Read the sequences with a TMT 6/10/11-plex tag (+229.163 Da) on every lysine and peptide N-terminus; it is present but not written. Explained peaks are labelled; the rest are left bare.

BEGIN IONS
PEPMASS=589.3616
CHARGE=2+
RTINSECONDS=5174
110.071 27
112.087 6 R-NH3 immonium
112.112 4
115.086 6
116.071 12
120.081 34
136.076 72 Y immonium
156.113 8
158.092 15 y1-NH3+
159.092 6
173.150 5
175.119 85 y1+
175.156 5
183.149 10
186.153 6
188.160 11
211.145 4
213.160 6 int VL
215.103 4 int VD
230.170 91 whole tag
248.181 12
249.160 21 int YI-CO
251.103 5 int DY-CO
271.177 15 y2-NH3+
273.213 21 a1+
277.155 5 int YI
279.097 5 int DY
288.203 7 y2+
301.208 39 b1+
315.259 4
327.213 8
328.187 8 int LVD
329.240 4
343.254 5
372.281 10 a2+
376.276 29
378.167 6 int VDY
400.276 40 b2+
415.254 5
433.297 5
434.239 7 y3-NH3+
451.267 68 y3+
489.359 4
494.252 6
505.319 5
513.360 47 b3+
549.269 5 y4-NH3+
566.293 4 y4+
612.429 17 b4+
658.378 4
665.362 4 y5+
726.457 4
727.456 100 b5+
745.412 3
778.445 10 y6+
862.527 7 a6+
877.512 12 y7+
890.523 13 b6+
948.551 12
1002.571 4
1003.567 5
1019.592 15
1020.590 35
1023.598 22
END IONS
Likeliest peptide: AVLVDYIR, 0.99
Formula: C52[13C]4H93N12[15N]O14; Calculated monoisotopic mass: 1176.7069 Da; Cleavages seen: 7 of 7; Neutral mass: 1176.709 Da; Residues whose order the peaks leave open: none

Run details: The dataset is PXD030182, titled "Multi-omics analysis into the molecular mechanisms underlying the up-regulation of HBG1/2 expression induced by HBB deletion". The sample material stems from Homo sapiens. Sample details: strain: HUDEP2; material: cells; mixed conditions: wild type and HBB knockout. Cleaved with trypsin. Tandem mass spectra were obtained on LTQ Orbitrap by means of HCD fragmentation.